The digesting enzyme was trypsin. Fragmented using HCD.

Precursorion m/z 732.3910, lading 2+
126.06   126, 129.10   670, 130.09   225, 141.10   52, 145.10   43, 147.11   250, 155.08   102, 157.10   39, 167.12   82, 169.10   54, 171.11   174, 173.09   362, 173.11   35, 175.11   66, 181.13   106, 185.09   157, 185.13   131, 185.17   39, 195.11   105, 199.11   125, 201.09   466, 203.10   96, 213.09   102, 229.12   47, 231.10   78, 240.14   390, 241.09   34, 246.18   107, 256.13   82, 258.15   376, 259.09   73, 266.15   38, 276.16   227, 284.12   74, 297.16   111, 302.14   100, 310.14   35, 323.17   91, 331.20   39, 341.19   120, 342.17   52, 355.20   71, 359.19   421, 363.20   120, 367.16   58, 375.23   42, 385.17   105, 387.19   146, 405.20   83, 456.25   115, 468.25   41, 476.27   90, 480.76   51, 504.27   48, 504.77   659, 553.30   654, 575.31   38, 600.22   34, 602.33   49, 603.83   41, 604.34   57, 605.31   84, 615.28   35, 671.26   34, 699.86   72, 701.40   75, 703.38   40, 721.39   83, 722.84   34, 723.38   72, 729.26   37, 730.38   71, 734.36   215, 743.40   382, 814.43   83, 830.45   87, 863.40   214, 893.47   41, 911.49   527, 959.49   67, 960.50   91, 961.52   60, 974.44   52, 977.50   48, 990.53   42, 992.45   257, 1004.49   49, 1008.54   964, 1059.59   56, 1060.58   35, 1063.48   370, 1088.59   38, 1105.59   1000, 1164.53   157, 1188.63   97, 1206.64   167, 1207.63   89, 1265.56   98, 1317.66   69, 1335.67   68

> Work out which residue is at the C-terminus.
Lysine, K.

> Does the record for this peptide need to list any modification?
No modifications to list.

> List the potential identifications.
KETPPPAPAAVEEK
Estimated confidence: very high

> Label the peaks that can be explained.
129.10 -> y1-H2O+ | 130.09 -> y1-NH3+ | 141.10 -> int PA-CO | 147.11 -> y1+ | 167.12 -> int PP-CO | 169.10 -> int PA | 171.11 -> int AV | 195.11 -> int PP | 199.11 -> int TP | 203.10 -> int ET-CO | 213.09 -> int ET-H2O | 229.12 -> int VE | 231.10 -> int ET | 240.14 -> b2-H2O+ | 241.09 -> int EE-H2O | 258.15 -> b2+ | 259.09 -> int EE | 266.15 -> int PPA | 276.16 -> y2+ | 331.20 -> a3+ | 341.19 -> b3-H2O+ | 359.19 -> b3+ | 363.20 -> int PPPA | 387.19 -> y3-H2O+ | 405.20 -> y3+ | 468.25 -> int PAAVE | 480.76 -> b10++ | 504.27 -> y4+ | 504.77 -> y10++ | 553.30 -> b5+ | 575.31 -> y5+ | 603.83 -> y12++ | 703.38 -> b7-H2O+ | 721.39 -> b7+ | 723.38 -> parent-H2O++ | 743.40 -> y7+ | 814.43 -> y8+ | 893.47 -> y9-H2O+ | 911.49 -> y9+ | 990.53 -> y10-H2O+ | 1008.54 -> y10+ | 1059.59 -> b11+ | 1105.59 -> y11+ | 1188.63 -> b12+ | 1206.64 -> y12+ | 1317.66 -> b13+ | 1335.67 -> y13+
Probable co-eluting peptide: AETTAEEEETEVK (2+), giving 201.09 -> b2+ | 246.18 -> y2+ | 302.14 -> b3+ | 375.23 -> y3+ | 476.27 -> y4+ | 605.31 -> y5+ | 734.36 -> y6+ | 863.40 -> y7+ | 992.45 -> y8+ | 1063.48 -> y9+ | 1164.53 -> y10+